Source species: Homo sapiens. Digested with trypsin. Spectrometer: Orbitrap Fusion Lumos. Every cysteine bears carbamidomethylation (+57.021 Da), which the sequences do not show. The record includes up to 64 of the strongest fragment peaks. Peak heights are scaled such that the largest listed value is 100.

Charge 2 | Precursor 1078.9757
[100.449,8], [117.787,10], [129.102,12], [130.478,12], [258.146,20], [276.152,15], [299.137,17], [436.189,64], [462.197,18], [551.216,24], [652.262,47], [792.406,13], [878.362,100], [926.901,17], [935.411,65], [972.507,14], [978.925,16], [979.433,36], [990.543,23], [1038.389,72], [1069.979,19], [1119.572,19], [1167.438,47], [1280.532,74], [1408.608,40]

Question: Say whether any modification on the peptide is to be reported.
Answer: No reportable modification.

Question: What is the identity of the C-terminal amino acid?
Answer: K, that is, lysine.

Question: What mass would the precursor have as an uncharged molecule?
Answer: From (m/z − 1.00728) × 2 we get 2155.937 Da.

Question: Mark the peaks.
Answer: 276.152 y2, 436.189 y3, 551.216 y4, 652.262 y5, 878.362 y7, 1038.389 y8, 1167.438 y9, 1280.532 y10, 1408.608 y11, 935.411 y15²⁺, 978.925 y16²⁺, 990.543 b9, 1119.572 b10, 129.102 y1-H2O, 258.146 y2-H2O, 926.901 y15-NH3²⁺, 972.507 b9-H2O, 1069.979 p-H2O²⁺, 299.137 int. PSN, 979.433 y16²⁺ 13C

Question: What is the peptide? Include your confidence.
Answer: LSSPSNYKLECPETDCEK (prob. 0.99)

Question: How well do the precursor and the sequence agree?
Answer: Theory gives m/z 1078.9774; the error is then -1.5 ppm.

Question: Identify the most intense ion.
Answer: At m/z 878.362: y7, corresponding to the last 7 residues (PETDCEK), charge 1+.